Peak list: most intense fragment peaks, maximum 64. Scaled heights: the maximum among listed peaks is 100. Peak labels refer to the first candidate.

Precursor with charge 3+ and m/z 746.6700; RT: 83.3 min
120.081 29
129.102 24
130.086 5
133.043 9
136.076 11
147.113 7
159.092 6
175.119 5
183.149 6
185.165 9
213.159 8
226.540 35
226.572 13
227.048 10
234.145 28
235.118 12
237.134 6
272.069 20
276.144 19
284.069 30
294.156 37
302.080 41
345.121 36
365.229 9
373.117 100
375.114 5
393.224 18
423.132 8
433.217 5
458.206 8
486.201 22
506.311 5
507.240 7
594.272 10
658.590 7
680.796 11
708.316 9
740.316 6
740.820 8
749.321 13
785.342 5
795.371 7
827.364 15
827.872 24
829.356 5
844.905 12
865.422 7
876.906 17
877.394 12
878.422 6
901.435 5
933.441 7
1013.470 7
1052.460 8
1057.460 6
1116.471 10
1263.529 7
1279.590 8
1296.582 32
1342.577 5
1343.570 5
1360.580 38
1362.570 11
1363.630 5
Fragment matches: 147.113 [y1], 234.145 [y2], 507.240 [y5], 594.272 [y6], 1116.471 [y11], 1263.529 [y12], 1360.580 [y13], 680.796 [y13^2], 749.321 [y14^2], 827.364 [y16^2], 876.906 [y17^2], 933.441 [y18^2], 302.080 [b3], 373.117 [b4], 486.201 [b5], 878.422 [b9], 129.102 [y1-H2O], 130.086 [y1-NH3], 1052.460 [y11-CH4SO], 1296.582 [y13-CH4SO], 1342.577 [y13-H2O], 740.316 [y14-H2O^2], 795.371 [y16-CH4SO^2], 844.905 [y17-CH4SO^2], 227.048 [b2-H2O], 284.069 [b3-H2O], 345.121 [a4], 458.206 [a5], 185.165 [internal-LV-CO], 213.159 [internal-LV], 235.118 [internal-HP], 237.134 [internal-VH], 294.156 [internal-GVH], 393.224 [internal-VGVH], 120.081 [immonium F], 740.820 [y14-H2O^2+i], 827.872 [y16^2+i], 1343.570 [y13-H2O+i]
First choice: C(pyrocam)TGALVGVHPFGGFNM(ox)SGTDSK
Chance of being right: 75%
Observed mass: 2236.988 Da

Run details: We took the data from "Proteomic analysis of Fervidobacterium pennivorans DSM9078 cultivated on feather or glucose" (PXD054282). Derived from Fervidobacterium pennivorans DSM 9078. Recorded for this sample: strain: DSM 9078; genome: CP003260. The peptides come from proteins digested with trypsin. Spectra were acquired on Orbitrap Exploris 480.